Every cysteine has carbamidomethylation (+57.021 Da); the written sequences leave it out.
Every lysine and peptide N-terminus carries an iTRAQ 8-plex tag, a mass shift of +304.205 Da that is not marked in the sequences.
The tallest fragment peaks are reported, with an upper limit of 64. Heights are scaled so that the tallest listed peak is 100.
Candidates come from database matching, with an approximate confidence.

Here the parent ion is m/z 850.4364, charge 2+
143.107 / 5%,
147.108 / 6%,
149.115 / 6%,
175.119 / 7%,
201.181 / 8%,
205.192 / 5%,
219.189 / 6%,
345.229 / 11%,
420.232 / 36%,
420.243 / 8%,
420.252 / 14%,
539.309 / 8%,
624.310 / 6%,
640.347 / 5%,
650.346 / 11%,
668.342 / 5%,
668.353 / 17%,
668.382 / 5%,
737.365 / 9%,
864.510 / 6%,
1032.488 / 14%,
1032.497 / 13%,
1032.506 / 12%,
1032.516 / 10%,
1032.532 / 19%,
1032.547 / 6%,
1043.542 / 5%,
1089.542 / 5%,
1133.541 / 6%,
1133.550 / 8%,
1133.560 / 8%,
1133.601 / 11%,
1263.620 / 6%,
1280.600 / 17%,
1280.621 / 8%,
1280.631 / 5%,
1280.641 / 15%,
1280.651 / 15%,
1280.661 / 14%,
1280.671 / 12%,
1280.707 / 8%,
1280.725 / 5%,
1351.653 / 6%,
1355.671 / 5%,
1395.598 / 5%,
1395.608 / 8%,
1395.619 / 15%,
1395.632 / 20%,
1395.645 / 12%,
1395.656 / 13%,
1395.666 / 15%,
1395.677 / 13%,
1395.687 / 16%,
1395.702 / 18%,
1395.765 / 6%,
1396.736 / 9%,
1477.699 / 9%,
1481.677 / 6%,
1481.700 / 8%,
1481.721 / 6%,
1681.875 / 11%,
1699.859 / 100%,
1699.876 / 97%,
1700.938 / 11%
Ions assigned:
175.12	y1
345.23	y3
420.24	b1
539.31	a2
650.35	b3-18
668.35	b3
1032.52	y9
1133.56	y10
1263.62	y11-17
1280.63	y11
1355.67	b9
1699.86	precursor
First choice: DFTPVCTTELGR
Posterior probability: 0.90
Modified residues: only the fixed ones | Calculated monoisotopic mass: 1698.8554 Da | Error: +1.7 ppm | Backbone bonds with an ion: 5 of 11 | Taxon: Felis catus | Neutral mass: 1698.858 Da | Residues the ladder does not order: P4-E9, L10-G11

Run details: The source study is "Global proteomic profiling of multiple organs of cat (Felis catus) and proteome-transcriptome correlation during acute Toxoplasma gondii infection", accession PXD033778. The sample analysed here came from Felis catus. The sample: time: 7 days post-infection. Enzymatic digestion was performed using trypsin. The instrument used was TripleTOF 5600.